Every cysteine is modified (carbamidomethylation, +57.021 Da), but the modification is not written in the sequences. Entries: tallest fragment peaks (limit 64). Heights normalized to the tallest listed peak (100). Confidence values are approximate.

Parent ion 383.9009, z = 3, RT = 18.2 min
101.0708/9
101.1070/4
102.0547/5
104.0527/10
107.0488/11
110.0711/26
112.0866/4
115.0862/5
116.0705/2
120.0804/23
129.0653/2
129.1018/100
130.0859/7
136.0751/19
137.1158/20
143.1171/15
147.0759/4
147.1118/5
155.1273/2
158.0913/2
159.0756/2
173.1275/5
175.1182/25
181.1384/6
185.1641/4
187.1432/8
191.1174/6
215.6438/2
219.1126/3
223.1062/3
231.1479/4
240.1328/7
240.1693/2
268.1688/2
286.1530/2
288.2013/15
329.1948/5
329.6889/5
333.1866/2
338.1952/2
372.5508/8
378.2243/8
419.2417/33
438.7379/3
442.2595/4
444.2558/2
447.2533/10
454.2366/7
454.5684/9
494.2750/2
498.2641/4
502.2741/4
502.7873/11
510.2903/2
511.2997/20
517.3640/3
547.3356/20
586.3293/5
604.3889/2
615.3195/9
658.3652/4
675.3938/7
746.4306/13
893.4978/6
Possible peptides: {"KKFAQKMLR": "99%"}
Monoisotopic mass: 1148.6852 Da
Matched intensity: 60%
Cleavages seen: 8 of 8
Species: Homo sapiens
Stretches of unproven order: none
Annotated peaks: 101.0708 imm. Q; 101.1070 a1; 104.0527 imm. M; 112.0866 imm. R-NH3; 120.0804 imm. F; 129.1018 b2(2+); 158.0913 y1-NH3; 175.1182 y1; 191.1174 int FA-CO; 219.1126 int FA; 240.1693 b2-NH3; 288.2013 y2; 329.6889 y5-NH3(2+); 378.2243 parent-NH3(3+); 419.2417 y3; 438.7379 y7-NH3(2+); 447.2533 y7(2+); 502.7873 y8-NH3(2+); 511.2997 y8(2+); 547.3356 y4; 586.3293 b5-NH3; 658.3652 y5-NH3; 675.3938 y5; 746.4306 y6; 893.4978 y7

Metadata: organism=Homo sapiens. The study combines limited proteolysis with SILAC to find proteins whose conformation differs between the non-tumorigenic breast epithelial cell line MCF-10A and the breast cancer cell line MCF-7. Lysates from the two labelled cell lines were mixed and digested either with proteinase K then trypsin, or with trypsin alone. MCF-7 versus MCF-7 mixes served as a null control. Sample conditions: material: cell lysate; method: SILAC, Q Exactive; silac pair: MCF-10A vs MCF-7. Proteins were subjected to digestion with trypsin. Dissociation method: HCD.